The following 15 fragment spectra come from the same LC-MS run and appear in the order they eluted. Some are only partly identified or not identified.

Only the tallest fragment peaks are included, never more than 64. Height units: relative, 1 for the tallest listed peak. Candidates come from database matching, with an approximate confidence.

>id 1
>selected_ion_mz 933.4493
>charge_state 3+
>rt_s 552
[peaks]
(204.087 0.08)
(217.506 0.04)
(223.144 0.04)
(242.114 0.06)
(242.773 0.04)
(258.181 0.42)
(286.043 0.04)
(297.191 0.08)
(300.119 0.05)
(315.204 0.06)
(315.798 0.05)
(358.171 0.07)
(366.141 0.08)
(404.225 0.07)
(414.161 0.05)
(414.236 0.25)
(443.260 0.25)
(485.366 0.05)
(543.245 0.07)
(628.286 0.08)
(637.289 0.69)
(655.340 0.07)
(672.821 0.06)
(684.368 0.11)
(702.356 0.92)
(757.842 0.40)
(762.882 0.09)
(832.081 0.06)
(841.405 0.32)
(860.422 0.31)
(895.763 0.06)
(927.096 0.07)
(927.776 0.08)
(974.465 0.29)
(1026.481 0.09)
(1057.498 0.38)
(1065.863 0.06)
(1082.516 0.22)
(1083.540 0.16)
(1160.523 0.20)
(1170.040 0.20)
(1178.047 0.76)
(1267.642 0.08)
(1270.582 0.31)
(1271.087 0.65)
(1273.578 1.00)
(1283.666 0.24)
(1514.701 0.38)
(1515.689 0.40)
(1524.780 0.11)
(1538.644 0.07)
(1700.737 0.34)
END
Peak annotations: none
Top hit: none found

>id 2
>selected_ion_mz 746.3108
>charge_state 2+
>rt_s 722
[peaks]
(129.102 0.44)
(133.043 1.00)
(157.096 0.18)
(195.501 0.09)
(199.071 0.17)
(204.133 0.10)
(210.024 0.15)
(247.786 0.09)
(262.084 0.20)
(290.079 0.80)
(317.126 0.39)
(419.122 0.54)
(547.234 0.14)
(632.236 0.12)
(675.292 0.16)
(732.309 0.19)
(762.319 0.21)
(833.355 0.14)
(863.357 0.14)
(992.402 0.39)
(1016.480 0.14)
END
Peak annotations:
y9	732.309
y11	1016.480
b2	290.079
b3	419.122
b5	632.236
a2	262.084
imm(C(cam))	133.043
Top hit: EC(cam)EGRQEPASGGGGT 0.45; or something unlisted 0.55

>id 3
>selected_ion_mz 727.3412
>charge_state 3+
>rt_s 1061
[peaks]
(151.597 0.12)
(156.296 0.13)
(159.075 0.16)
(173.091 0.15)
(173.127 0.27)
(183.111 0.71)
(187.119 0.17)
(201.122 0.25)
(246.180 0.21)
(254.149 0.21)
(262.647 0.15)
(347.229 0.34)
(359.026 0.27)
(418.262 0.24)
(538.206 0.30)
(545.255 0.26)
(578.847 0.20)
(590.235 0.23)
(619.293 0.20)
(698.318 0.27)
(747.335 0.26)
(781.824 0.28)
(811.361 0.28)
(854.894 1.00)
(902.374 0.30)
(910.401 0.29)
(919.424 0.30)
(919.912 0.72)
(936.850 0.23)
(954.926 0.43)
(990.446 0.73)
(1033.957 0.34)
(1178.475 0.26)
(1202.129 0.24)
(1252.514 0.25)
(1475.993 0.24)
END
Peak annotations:
y2	246.180
y3	347.229
y4	418.262
y13^2	698.318
y16^2	854.894
y17^2	919.424
y18^2	954.926
y19^2	990.446
y20^2	1033.957
b2	201.122
b11^2	590.235
y17-H2O^2	910.401
b2-H2O	183.111
b3-H2O	254.149
a2	173.127
internal-SA	159.075
internal-AT	173.091
Top hit: LSAAEAQNHC(cam)N(-nh3)QNGGNLATVK 0.25; or LSAAEAQNHC(cam)NQN(-nh3)GGNLATVK 0.15; or LSAAEAQNHC(cam)NQNGGN(-nh3)LATVK 0.15; or LSAAEAQNHC(cam)NQ(-nh3)NGGNLATVK 0.10; or something unlisted 0.35
These differ only in where the modification sits.

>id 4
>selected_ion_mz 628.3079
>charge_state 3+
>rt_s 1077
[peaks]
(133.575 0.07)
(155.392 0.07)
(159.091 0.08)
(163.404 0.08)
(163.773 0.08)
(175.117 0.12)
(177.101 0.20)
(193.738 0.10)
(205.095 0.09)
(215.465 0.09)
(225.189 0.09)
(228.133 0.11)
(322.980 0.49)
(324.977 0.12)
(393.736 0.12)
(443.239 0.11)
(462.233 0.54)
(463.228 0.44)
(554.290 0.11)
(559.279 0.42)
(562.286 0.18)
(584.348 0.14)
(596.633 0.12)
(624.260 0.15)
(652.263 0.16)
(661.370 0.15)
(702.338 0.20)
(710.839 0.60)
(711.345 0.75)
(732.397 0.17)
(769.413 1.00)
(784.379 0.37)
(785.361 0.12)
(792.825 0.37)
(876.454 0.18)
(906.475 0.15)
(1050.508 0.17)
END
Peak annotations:
y1	175.117
y7	769.413
y8	906.475
y14^2	784.379
b4	462.233
b5	559.279
b13^2	710.839
b13-NH3^2	702.338
internal-DHPL	463.228
internal-PSSQDH	652.263
b13^2 iso1	711.345
Top hit: GEKFPSSQDHPLPSAER as its M+1 isotope 0.90

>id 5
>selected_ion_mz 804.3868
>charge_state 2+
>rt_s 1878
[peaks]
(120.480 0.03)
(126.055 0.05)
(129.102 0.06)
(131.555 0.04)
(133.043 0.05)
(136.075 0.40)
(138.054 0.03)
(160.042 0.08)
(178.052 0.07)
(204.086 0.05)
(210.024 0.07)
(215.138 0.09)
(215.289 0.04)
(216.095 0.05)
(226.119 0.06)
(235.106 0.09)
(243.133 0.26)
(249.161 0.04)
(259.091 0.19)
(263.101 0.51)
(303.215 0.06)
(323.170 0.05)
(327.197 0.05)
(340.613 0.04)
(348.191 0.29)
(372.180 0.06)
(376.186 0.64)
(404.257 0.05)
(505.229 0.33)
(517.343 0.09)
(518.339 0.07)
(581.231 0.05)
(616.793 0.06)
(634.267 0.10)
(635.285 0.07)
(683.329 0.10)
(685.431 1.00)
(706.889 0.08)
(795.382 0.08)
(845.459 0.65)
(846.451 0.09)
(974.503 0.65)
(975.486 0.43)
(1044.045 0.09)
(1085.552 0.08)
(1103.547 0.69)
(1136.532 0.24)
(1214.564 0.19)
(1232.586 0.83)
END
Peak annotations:
y2	303.215
y4	517.343
y6	685.431
y7	845.459
y8	974.503
y9	1103.547
y10	1232.586
y10^2	616.793
b2	263.101
b3	376.186
b4	505.229
b5	634.267
y1-H2O	129.102
y10-H2O	1214.564
a2	235.106
a3	348.191
parent-H2O^2	795.382
internal-TL	215.138
internal-LE	243.133
internal-EE	259.091
imm(C(cam))	133.043
imm(Y)	136.075
Top hit: (fo)-AYLEEEC(cam)PATLRK 0.85; or something unlisted 0.15

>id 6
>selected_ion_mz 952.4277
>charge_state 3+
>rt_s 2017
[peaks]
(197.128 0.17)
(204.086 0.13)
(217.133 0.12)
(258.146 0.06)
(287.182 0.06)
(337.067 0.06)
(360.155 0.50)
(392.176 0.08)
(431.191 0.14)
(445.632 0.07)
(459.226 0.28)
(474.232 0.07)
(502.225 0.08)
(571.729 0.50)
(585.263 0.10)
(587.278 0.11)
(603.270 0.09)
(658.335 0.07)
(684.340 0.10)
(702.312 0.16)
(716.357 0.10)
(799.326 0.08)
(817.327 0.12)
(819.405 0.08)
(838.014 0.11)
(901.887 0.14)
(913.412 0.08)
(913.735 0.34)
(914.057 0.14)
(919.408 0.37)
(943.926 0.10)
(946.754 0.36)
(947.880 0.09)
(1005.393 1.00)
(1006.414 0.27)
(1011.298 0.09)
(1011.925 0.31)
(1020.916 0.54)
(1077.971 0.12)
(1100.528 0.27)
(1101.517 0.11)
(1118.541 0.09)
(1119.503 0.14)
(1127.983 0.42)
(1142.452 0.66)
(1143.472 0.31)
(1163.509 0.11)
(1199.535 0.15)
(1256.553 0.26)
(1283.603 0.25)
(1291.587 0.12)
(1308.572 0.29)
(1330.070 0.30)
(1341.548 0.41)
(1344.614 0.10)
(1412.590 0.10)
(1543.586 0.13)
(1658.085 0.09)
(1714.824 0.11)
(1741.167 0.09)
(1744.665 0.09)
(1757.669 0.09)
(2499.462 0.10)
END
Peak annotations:
y6	587.278
y7	702.312
y8	817.327
y10	1005.393
y11	1142.452
y11^2	571.729
y13	1341.548
y14	1412.590
y18^2	901.887
y20^2	1020.916
y22^2	1127.983
y23^2	1163.509
y25^2	1256.553
y26^2	1330.070
y27^3	919.408
b2	197.128
b4	459.226
y2-NH3	258.146
y8-H2O	799.326
y20-H2O^2	1011.925
y22-NH3^2	1119.503
b7-H2O	684.340
parent-NH3^3	946.754
internal-PFD	360.155
internal-PFDA	431.191
internal-PFDAA	502.225
Top hit: VPFDAATLHTSTAMAAQHGMDDD(-h2o)GTGQK 0.60; or VPFDAATLHTSTAMAAQHGMDDDGT(-h2o)GQK 0.20; or VPFDAATLHTSTAMAAQHGMDD(-h2o)DGTGQK 0.10; or something unlisted 0.10
These differ only in where the modification sits.

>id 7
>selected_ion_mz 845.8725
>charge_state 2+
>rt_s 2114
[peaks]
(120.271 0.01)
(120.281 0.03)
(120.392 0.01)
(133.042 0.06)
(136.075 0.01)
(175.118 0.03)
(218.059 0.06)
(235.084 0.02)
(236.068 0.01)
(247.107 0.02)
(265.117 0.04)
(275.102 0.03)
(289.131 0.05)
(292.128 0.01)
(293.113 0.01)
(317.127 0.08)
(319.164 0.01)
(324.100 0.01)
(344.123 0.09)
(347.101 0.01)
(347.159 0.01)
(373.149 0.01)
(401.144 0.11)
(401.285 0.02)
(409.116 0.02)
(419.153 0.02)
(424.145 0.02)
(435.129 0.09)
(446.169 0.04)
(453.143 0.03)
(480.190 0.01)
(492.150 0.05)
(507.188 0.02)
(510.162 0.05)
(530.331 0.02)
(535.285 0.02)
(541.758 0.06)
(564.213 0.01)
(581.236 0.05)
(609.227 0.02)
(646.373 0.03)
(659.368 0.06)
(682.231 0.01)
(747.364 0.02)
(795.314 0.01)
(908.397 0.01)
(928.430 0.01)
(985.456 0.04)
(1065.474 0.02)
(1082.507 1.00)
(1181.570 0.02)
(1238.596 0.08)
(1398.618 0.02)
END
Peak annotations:
y1	175.118
y3	401.285
y4	530.331
y5	659.368
y8	928.430
y9	985.456
y10	1082.507
y10^2	541.758
y11	1181.570
y12	1238.596
y13	1398.618
b2	293.113
b3	453.143
b4	510.162
b5	609.227
y10-NH3	1065.474
b2-H2O	275.102
b3-H2O	435.129
b4-H2O	492.150
a2	265.117
a5	581.236
internal-C(cam)G	218.059
internal-C(cam)GV	317.127
internal-YC(cam)	324.100
internal-PGD(-h2o)GD	424.145
internal-YC(cam)GV	480.190
imm(C(cam))	133.042
imm(Y)	136.075
Top hit: EYC(cam)GVPGD(-h2o)GDEELLR 0.45; or EYC(cam)GVPGDGD(-h2o)EELLR 0.45
These differ only in where the modification sits.

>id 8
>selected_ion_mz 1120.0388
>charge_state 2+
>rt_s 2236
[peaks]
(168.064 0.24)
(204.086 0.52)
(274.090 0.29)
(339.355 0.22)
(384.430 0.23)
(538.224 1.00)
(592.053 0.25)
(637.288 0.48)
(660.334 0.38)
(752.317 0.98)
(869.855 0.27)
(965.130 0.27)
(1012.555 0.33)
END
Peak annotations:
y6	660.334
y10	1012.555
b5	538.224
b6	637.288
b7	752.317
Top hit: (fo)-VTGDHVDLTTC(cam)PLAAGAQQEK 0.35; or something unlisted 0.65

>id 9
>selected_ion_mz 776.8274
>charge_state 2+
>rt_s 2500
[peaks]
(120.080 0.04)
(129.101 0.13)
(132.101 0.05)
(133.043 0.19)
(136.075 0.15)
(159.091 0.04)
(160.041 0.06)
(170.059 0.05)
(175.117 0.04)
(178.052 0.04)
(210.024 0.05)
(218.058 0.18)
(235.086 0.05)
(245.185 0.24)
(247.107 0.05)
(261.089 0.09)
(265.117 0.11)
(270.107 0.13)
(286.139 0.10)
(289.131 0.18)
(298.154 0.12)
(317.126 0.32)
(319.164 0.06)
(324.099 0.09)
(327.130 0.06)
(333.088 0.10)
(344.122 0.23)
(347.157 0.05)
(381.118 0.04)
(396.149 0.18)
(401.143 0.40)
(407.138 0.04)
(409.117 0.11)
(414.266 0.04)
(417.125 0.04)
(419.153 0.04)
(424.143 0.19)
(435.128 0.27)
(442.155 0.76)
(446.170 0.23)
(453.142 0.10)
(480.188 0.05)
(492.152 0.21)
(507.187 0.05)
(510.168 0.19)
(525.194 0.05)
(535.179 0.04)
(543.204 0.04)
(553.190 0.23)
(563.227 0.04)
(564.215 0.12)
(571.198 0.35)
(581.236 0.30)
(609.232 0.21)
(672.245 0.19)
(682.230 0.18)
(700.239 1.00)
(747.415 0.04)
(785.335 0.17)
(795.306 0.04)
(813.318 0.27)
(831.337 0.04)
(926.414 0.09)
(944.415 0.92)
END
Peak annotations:
y1	132.101
y2	245.185
y9	944.415
b3	453.142
b4	510.168
b5	609.232
y9-H2O	926.414
b3-H2O	435.128
b4-H2O	492.152
a2	265.117
a5	581.236
internal-PGD	270.107
internal-C(cam)GV	317.126
internal-PGDG	327.130
internal-YC(cam)G	381.118
internal-DGDE	417.125
internal-PGDGD	442.155
internal-YC(cam)GV	480.188
internal-PGDGDE	571.198
imm(C(cam))	133.043
imm(Y)	136.075
Top hit: EYC(cam)GVPGDGDEELL 0.85; or something unlisted 0.15

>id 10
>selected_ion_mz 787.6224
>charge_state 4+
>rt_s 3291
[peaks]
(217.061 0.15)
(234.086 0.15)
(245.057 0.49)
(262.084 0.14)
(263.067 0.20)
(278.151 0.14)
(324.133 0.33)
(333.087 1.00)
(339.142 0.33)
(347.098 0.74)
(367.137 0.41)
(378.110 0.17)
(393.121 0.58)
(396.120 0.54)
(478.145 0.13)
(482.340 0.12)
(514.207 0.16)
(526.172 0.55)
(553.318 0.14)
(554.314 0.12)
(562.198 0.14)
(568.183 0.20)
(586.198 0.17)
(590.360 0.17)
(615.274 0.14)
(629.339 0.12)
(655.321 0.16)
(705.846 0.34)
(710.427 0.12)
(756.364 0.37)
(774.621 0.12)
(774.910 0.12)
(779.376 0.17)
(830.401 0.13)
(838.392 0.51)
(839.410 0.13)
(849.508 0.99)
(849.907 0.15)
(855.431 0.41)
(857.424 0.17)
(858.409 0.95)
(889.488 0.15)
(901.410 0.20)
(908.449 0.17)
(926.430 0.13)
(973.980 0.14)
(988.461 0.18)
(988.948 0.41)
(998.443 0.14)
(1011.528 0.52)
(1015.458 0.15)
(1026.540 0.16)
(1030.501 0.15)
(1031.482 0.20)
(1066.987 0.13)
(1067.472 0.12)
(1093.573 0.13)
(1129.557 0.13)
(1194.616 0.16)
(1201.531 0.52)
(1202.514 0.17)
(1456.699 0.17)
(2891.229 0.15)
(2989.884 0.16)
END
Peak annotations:
y2	278.151
y4	553.318
y7	849.508
y9	1093.573
y10	1194.616
y11^2	655.321
y12^2	705.846
y13^2	779.376
y15^2	858.409
b6	756.364
b7	855.431
b8	1015.458
b10	1201.531
y15-NH3^2	849.907
b7-NH3	838.392
b8-NH3	998.443
internal-C(cam)AD	347.098
Top hit: LLNNWDVC(cam)ADMVGTFTDTEDPAKFKMK as its M+1 isotope 0.99

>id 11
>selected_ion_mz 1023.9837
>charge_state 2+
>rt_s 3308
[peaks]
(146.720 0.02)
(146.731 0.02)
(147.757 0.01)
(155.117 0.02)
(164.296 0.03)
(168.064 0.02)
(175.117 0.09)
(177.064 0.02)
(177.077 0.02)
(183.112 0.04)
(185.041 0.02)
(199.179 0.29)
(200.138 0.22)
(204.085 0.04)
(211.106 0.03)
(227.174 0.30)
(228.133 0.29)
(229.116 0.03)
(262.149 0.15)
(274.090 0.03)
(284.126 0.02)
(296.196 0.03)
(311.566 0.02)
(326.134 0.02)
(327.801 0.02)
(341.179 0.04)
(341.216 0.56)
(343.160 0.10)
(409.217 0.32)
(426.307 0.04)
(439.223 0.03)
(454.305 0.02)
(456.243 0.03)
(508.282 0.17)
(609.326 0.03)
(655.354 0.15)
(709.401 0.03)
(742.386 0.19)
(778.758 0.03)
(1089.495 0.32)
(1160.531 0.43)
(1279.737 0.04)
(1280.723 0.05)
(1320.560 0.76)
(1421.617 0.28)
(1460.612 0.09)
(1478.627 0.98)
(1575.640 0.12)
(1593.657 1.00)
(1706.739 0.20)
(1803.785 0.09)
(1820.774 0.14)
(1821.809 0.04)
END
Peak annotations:
y1	175.117
y2	262.149
y3	409.217
y4	508.282
y5	655.354
y6	742.386
y9	1089.495
y10	1160.531
y11	1320.560
y12	1421.617
y13	1478.627
y14	1593.657
y15	1706.739
y16	1820.774
b2	227.174
b3	341.216
b4	454.305
y13-H2O	1460.612
y14-H2O	1575.640
b6-NH3	609.326
a2	199.179
a4	426.307
internal-LN-CO	200.138
internal-LN	228.133
internal-LD	229.116
internal-NLD	343.160
internal-LNLD	456.243
Top hit: LLNLDGTC(cam)AD(-h2o)SYSFVFSR 0.80; or LLNLDGTC(cam)ADS(-h2o)YSFVFSR 0.05
These differ only in where the modification sits.

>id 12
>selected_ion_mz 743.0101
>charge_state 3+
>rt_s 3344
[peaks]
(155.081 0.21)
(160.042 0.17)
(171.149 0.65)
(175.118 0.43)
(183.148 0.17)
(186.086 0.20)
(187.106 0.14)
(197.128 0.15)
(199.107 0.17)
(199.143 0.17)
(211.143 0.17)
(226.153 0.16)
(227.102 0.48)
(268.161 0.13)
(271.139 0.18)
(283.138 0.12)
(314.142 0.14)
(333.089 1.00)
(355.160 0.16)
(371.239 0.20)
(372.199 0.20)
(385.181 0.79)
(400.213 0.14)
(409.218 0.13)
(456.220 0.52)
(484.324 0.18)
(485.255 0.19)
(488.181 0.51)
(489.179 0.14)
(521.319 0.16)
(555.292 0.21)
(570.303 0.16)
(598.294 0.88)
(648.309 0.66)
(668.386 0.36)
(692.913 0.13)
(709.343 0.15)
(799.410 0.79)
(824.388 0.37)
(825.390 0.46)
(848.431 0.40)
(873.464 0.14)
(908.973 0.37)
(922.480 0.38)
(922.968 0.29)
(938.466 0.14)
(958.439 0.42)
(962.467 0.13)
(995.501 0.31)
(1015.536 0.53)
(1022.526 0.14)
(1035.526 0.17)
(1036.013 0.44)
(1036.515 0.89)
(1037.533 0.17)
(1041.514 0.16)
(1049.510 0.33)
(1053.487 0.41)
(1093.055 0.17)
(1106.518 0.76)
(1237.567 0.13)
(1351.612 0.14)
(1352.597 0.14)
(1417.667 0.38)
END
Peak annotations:
y1	175.118
y3	485.255
y4	648.309
y6	848.431
y7	962.467
y8	1049.510
y9	1106.518
y10	1237.567
y11	1351.612
b2	186.086
b3	314.142
b4	385.181
b5	456.220
b6	555.292
internal-AQA	271.139
Top hit: (carb)-AAQAAVASYNMGSNSIYYFR 0.85; or something unlisted 0.15

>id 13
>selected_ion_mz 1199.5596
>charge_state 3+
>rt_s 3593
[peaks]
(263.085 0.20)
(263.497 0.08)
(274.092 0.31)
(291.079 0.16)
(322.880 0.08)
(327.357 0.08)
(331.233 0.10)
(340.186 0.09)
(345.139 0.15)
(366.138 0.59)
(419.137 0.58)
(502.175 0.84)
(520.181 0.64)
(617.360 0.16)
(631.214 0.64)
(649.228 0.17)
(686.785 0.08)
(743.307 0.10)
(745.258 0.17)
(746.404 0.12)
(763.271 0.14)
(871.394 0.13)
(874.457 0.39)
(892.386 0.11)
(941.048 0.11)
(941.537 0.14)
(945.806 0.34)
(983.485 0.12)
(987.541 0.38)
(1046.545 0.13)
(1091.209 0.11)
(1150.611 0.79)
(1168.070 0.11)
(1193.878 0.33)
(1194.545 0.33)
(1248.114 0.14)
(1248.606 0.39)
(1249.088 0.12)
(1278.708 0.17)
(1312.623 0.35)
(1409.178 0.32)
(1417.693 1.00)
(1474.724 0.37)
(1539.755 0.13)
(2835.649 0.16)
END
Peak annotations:
y3	331.233
y6	617.360
y7	746.404
y8	874.457
y9	987.541
y10	1150.611
y11	1278.708
y18^2	1046.545
y20^2	1168.070
y21^2	1248.114
y22^2	1312.623
y24^2	1417.693
y25^2	1474.724
b2	291.079
b3	419.137
b4	520.181
b5	649.228
b6	763.271
y24-NH3^2	1409.178
b4-H2O	502.175
b5-H2O	631.214
b6-H2O	745.258
a2	263.085
parent-NH3^3	1193.878
internal-PLE	340.186
internal-TEN	345.139
y21^2 iso1	1248.606
Top hit: C(pyrocam)FQTENPLEC(cam)QDKGEEELQKYIQESQALAK 0.75; or something unlisted 0.25

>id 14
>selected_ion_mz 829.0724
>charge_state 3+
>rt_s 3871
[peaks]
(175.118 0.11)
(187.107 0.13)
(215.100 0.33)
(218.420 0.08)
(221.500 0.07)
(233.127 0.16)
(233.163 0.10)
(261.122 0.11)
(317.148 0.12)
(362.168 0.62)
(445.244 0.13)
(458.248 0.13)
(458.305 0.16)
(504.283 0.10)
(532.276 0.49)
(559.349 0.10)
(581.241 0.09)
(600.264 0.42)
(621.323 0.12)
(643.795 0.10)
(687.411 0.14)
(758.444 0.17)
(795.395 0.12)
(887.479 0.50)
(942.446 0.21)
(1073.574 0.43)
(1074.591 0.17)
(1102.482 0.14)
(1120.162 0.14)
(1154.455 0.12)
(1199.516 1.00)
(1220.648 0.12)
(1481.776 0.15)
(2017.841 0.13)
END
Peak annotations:
y1	175.118
y3	458.248
y4	621.323
y7	942.446
y8	1102.482
y9	1199.516
y9^2	600.264
b2	187.107
Top hit: SVTVQEGLC(cam)VLVPC(cam)SFSYPWR as its M+1 isotope 0.90

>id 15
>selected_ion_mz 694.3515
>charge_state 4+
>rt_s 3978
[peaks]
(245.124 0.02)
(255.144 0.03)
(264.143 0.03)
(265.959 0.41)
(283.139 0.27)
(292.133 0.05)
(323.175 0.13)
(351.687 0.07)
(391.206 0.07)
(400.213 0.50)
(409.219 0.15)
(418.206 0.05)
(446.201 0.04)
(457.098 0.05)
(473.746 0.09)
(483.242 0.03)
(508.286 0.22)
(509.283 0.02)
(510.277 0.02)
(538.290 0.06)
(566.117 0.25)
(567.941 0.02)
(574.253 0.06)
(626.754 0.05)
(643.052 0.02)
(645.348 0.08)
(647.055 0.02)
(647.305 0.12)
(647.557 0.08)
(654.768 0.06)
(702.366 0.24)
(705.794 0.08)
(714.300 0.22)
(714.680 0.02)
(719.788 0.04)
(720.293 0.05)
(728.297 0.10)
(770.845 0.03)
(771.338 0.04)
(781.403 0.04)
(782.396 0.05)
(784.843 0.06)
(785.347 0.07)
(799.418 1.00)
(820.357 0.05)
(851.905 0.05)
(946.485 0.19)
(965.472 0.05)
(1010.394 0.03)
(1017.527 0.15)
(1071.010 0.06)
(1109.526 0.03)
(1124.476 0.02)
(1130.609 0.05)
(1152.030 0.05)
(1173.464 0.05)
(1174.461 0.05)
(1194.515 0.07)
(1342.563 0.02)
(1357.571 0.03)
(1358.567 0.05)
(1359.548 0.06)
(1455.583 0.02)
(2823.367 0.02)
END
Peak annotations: none
Top hit: no peptide assigned

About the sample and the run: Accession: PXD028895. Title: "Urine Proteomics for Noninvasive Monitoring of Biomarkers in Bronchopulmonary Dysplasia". Taxon: Homo sapiens. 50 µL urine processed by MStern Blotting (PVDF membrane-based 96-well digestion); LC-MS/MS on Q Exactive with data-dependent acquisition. Experimental condition: material: urine; time: within 72 hours of birth; extract: MStern Blotting tryptic digest. The peptides result from digestion with trypsin. Fragmentation: HCD; instrument: Q Exactive.